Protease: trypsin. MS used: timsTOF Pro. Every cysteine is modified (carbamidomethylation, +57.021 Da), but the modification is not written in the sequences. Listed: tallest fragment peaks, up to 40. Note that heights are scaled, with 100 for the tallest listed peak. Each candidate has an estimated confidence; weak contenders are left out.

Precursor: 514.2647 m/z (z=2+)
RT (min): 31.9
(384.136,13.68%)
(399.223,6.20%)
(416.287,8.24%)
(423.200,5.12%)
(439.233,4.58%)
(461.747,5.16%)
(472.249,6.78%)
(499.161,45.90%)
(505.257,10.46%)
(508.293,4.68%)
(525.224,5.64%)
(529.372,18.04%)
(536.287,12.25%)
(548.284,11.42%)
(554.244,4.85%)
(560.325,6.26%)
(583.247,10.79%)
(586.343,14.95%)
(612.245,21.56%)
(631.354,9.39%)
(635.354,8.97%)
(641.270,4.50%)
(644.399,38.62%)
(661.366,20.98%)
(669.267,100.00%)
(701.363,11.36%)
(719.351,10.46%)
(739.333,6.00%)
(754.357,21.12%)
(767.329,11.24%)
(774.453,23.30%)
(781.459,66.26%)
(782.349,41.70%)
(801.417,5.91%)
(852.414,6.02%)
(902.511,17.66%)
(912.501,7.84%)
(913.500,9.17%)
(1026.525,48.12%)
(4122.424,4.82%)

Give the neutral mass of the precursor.
1026.515 Da = 2 × (m/z − 1.00728).

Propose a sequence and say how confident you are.
DMHDIGIVK
Est. probability: 99%
Could also be: none in contention

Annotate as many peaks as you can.
y4 (416.287), y5 +I (529.372), y6 +D (644.399), y7 +H (781.459), y8 +M (912.501), b3 +DMH (384.136), b4 +D (499.161), b5 +I (612.245), b6 +G (669.267), b7 +I (782.349), a6 (641.270), a7 (754.357), prec-H2O++ (505.257), int DIGI (399.223), int HDIG (423.200)

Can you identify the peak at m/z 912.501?
m/z 912.501 is labelled y8, which refers to the last 8 residues (MHDIGIVK), charge 1+.